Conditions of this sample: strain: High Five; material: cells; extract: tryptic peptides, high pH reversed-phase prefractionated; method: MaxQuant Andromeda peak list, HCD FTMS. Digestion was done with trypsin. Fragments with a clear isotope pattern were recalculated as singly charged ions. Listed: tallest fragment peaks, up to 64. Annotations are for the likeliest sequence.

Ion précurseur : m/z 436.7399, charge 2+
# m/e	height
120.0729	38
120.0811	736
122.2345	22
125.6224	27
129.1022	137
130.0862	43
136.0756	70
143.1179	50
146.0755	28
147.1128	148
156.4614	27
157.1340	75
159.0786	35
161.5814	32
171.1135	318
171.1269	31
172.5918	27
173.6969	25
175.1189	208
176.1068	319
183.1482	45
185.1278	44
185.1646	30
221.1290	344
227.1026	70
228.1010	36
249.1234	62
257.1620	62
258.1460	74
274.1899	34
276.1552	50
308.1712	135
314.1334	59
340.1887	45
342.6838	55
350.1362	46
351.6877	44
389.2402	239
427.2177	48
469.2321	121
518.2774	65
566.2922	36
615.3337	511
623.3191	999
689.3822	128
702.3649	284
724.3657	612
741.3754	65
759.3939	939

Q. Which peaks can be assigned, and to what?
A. 147.1128 is y1, 276.1552 is y2, 389.2402 is y3, 518.2774 is y4, 615.3337 is y5, 308.1712 is y5^2, 702.3649 is y6, 351.6877 is y6^2, 759.3939 is y7, 171.1135 is b2, 258.1460 is b3, 129.1022 is y1-H2O, 130.0862 is y1-NH3, 342.6838 is y6-H2O^2, 741.3754 is y7-H2O, 143.1179 is a2, 314.1334 is int SPE, 340.1887 is int PEL, 427.2177 is int SPEL, 469.2321 is int PELE

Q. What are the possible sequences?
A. LGSPELEK
Reliability: 0.99

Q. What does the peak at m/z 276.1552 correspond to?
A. That peak, m/z 276.1552, is y2: the last 2 residues (EK), charge 1+.

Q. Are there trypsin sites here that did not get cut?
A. None were missed.

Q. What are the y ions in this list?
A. y1, y2, y3, y4, y5, y6 and y7.